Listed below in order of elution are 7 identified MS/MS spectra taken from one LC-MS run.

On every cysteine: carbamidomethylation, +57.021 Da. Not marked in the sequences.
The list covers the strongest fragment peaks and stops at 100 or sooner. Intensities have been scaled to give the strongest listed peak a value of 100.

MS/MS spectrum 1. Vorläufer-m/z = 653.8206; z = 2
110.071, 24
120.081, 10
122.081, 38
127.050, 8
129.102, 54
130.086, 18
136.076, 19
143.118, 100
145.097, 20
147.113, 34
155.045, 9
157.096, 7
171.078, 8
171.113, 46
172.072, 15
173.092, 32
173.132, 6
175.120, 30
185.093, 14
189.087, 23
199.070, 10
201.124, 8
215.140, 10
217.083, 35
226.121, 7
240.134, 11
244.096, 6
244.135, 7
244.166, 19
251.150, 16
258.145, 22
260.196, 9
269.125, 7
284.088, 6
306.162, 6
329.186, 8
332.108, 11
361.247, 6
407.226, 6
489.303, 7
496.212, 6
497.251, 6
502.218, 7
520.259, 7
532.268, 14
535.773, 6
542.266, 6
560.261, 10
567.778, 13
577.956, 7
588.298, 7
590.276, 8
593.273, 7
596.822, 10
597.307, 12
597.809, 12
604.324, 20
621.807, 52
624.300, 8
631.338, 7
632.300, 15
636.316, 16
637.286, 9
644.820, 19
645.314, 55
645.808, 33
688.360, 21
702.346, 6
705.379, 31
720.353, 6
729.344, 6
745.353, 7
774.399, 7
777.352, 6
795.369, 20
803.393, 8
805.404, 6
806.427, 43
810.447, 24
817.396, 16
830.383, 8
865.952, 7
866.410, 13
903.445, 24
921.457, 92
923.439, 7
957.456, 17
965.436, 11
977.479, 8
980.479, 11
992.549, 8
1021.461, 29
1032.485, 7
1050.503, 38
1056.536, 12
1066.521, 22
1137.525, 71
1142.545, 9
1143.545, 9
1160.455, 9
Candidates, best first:
1. TALGM(ox)EGVDGNVK (99%)
Explained intensity: 17%; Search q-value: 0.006
Interpreted peaks: 147.113: y1, 532.268: y5, 631.338: y6, 688.360: y7, 817.396: y8, 1021.461: y10, 567.778: y11++, 173.092: b2, 129.102: y1-H2O, 130.086: y1-NH3, 957.456: y10-CH4SO, 535.773: y11-CH4SO++, 145.097: a2, 644.820: precursor-H2O++
Probably co-isolated: GLSEDTTDQTLK [z=2] - 171.113: b2, 258.145: b3, 260.196: y2, 489.303: y4, 604.324: y5, 705.379: y6, 806.427: y7, 1137.525: y10

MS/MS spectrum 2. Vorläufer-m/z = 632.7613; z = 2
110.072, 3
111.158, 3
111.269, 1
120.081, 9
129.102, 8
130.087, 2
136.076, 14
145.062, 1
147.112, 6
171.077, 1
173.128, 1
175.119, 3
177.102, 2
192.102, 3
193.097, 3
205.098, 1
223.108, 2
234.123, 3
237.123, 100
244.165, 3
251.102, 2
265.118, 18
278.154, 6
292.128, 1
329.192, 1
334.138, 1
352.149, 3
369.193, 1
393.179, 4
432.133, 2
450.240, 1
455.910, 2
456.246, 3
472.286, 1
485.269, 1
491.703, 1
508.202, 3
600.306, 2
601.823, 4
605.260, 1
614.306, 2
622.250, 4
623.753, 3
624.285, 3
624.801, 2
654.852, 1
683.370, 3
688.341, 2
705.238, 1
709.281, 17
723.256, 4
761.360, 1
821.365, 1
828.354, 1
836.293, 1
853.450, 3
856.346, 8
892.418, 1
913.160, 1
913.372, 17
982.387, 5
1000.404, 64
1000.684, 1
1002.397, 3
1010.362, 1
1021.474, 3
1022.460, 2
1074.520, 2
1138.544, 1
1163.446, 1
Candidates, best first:
1. TYSGFSNDDMK (99%)
Explained intensity: 78%; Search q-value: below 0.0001
Interpreted peaks: 147.112: y1, 278.154: y2, 393.179: y3, 508.202: y4, 622.250: y5, 709.281: y6, 856.346: y7, 913.372: y8, 1000.404: y9, 265.118: b2, 352.149: b3, 129.102: y1-H2O, 130.087: y1-NH3, 982.387: y9-H2O, 491.703: y9-H2O++, 334.138: b3-H2O, 237.123: a2, 623.753: precursor-H2O++, 145.062: int(SG), 177.102: int(GF-CO), 205.098: int(GF), 223.108: int(YS-CO), 251.102: int(YS), 292.128: int(SGF), 432.133: int(SNDD), 120.081: Imm-F, 136.076: Imm-Y

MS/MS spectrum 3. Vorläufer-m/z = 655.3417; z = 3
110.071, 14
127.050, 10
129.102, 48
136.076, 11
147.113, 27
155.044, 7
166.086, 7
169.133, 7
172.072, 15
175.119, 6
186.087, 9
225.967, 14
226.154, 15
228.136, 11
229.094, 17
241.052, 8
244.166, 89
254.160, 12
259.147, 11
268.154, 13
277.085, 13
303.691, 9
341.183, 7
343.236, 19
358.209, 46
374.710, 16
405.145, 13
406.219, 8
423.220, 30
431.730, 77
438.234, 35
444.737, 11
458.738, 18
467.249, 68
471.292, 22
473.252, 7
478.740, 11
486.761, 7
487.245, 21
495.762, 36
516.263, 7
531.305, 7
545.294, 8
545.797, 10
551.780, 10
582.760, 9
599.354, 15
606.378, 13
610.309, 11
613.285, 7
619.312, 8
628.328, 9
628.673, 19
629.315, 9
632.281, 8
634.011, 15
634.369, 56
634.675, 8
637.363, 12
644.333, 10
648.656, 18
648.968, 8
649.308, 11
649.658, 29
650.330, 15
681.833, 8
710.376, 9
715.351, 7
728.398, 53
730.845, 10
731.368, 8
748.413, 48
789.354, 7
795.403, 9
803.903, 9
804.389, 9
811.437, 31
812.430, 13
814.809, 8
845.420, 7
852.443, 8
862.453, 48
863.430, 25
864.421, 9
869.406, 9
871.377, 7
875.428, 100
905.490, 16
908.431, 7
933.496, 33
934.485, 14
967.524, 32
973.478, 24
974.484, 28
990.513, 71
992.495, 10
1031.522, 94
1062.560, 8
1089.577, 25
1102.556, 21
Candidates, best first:
1. RPPSPVNNAGVM(ox)EQLNPK (99%)
Explained intensity: 72%; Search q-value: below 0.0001
Interpreted peaks: 147.113: y1, 244.166: y2, 358.209: y3, 471.292: y4, 599.354: y5, 728.398: y6, 875.428: y7, 1031.522: y9, 516.263: y9++, 1102.556: y10, 551.780: y10++, 715.351: y13++, 254.160: b2, 268.154: b5++, 634.369: b6, 748.413: b7, 374.710: b7++, 862.453: b8, 431.730: b8++, 933.496: b9, 467.249: b9++, 990.513: b10, 495.762: b10++, 1089.577: b11, 545.294: b11++, 803.903: b15++, 129.102: y1-H2O, 226.154: y2-H2O, 341.183: y3-NH3, 710.376: y6-H2O, 811.437: y7-CH4SO, 967.524: y9-CH4SO, 259.147: b5-H2O++, 845.420: b8-NH3, 423.220: b8-NH3++, 458.738: b9-NH3++, 973.478: b10-NH3, 486.761: b10-H2O++, 487.245: b10-NH3++, 905.490: a9, 634.011: precursor-CH4SO+++, 649.658: precursor-NH3+++, 186.087: int(NA), 228.136: int(LN), 229.094: int(NN), 277.085: int(M(ox)E), 405.145: int(M(ox)EQ), 545.797: b11++ isotope, 974.484: b10-NH3 isotope

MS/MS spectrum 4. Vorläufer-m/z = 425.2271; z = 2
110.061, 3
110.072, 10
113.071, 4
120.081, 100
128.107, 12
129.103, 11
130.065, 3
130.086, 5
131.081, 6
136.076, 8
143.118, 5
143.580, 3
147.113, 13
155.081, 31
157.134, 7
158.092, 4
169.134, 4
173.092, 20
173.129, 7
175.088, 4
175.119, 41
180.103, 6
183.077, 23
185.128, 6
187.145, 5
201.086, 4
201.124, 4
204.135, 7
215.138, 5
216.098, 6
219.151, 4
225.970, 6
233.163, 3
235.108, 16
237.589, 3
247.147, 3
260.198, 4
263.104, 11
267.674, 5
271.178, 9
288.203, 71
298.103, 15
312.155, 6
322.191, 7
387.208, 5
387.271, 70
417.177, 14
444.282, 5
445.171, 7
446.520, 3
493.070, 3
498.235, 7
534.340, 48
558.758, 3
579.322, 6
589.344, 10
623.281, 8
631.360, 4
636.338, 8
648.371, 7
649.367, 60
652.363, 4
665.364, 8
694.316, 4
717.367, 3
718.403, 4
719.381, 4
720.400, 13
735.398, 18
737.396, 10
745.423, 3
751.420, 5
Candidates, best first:
1. EADFVLR (99%)
Explained intensity: 60%; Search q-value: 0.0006
Interpreted peaks: 175.119: y1, 288.203: y2, 387.271: y3, 534.340: y4, 267.674: y4++, 649.367: y5, 720.400: y6, 201.086: b2, 158.092: y1-NH3, 271.178: y2-NH3, 631.360: y5-H2O, 183.077: b2-H2O, 298.103: b3-H2O, 445.171: b4-H2O, 173.092: a2, 235.108: int(DF-CO), 263.104: int(DF), 120.081: Imm-F

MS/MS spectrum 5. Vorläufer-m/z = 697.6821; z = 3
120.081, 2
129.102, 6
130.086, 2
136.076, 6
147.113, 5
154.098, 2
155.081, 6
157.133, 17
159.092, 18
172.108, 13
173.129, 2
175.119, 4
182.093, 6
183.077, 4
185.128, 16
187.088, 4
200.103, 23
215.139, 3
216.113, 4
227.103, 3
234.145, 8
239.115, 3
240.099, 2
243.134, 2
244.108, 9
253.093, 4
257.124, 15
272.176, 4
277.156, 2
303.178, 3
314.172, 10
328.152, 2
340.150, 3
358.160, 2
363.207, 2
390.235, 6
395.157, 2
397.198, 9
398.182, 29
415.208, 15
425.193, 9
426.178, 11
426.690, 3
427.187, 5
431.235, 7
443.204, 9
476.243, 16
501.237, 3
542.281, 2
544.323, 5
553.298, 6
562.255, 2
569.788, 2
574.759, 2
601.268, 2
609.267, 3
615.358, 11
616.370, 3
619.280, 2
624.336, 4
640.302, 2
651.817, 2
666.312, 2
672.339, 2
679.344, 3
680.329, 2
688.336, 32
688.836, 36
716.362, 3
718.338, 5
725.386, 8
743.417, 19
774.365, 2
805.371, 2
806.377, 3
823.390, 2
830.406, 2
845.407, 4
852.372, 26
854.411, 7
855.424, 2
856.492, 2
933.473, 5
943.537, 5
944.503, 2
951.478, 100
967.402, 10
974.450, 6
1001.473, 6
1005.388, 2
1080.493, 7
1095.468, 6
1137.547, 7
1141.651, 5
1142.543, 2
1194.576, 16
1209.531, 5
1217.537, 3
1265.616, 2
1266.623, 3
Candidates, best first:
1. LPVSM(ox)GASAGGGM(ox)SIQAIQQR (90%)
Explained intensity: 9%; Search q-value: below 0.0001
Interpreted peaks: 175.119: y1, 303.178: y2, 431.235: y3, 544.323: y4, 615.358: y5, 743.417: y6, 943.537: y8, 672.339: b7, 830.406: b9, 1001.473: b12, 1217.537: b14-H2O
Probably co-isolated: QAGWPETAYGVSK [z=2] - 147.113: y1, 200.103: b2, 234.145: y2, 257.124: b3, 390.235: y4, 443.204: b4, 553.298: y5, 624.336: y6, 725.386: y7, 951.478: y9, 1194.576: y11, 1265.616: y12

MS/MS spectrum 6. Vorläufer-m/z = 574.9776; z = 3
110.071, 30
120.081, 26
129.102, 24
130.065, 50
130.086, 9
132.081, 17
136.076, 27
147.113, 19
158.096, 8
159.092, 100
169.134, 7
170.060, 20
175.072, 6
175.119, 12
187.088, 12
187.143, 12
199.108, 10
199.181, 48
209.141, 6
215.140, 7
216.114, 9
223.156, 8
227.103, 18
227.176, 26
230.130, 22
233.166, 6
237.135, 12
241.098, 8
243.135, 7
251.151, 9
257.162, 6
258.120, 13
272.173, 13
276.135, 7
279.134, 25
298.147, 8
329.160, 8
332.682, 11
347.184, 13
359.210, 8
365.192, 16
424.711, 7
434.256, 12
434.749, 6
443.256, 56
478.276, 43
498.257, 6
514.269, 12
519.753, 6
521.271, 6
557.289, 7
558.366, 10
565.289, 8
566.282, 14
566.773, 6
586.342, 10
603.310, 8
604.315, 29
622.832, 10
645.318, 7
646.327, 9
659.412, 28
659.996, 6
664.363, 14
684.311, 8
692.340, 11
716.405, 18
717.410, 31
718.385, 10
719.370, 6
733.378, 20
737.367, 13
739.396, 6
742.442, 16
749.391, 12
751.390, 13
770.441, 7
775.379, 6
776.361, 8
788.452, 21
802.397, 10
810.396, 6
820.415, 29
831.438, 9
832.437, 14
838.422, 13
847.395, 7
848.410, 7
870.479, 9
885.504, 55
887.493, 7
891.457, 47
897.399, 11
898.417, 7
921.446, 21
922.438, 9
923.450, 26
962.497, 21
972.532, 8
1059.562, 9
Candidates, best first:
1. HVQIWSSPETGLLQK (99%)
Explained intensity: 37%; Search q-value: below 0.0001
Interpreted peaks: 147.113: y1, 558.366: y5, 659.412: y6, 788.452: y7, 885.504: y8, 443.256: y8++, 972.532: y9, 1059.562: y10, 237.135: b2, 365.192: b3, 478.276: b4, 664.363: b5, 332.682: b5++, 751.390: b6, 838.422: b7, 129.102: y1-H2O, 130.086: y1-NH3, 257.162: y2-H2O, 770.441: y7-H2O, 347.184: b3-H2O, 733.378: b6-H2O, 820.415: b7-H2O, 209.141: a2, 498.257: int(PETGL), 110.071: Imm-H, 159.092: Imm-W

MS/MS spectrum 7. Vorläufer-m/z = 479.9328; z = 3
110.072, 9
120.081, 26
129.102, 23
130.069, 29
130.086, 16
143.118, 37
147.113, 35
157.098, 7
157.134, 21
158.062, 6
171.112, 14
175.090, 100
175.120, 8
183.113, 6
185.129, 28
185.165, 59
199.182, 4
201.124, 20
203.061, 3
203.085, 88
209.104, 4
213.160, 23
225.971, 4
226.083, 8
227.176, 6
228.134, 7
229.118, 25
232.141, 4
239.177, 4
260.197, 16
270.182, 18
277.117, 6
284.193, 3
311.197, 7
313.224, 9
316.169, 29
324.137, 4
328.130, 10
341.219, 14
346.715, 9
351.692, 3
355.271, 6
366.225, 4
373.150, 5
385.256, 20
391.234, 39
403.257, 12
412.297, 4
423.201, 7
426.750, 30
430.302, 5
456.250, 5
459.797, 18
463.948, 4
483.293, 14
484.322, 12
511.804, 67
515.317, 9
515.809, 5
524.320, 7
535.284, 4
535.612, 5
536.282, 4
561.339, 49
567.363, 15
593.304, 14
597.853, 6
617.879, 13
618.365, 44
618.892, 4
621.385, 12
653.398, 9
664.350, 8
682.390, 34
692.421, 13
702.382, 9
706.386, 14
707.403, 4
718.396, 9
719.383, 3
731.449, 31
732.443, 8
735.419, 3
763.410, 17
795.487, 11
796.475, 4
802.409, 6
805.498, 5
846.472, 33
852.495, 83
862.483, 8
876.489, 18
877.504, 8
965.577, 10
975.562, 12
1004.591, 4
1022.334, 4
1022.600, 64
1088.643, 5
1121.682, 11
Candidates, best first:
1. ENFELLAHVPIR (90%)
Explained intensity: 12%; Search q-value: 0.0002
Interpreted peaks: 175.120: y1, 385.256: y3, 484.322: y4, 621.385: y5, 311.197: y5++, 692.421: y6, 346.715: y6++, 805.498: y7, 403.257: y7++, 459.797: y8++, 524.320: y9++, 597.853: y10++, 515.317: y9-H2O++, 515.809: y9-NH3++, 226.083: b2-H2O, 373.150: b3-H2O, 110.072: Imm-H, 120.081: Imm-F
Probably co-isolated: MALVGLGIDHAVLK [z=3] - 147.113: y1, 203.085: b2, 260.197: y2, 316.169: b3, 430.302: y4, 567.363: y5, 682.390: y6, 852.495: y8, 965.577: y9, 1022.600: y10

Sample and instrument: This sample is of Scophthalmus maximus origin. The proteins were cleaved with trypsin. The spectra come from Q Exactive HF, and fragmentation was by HCD.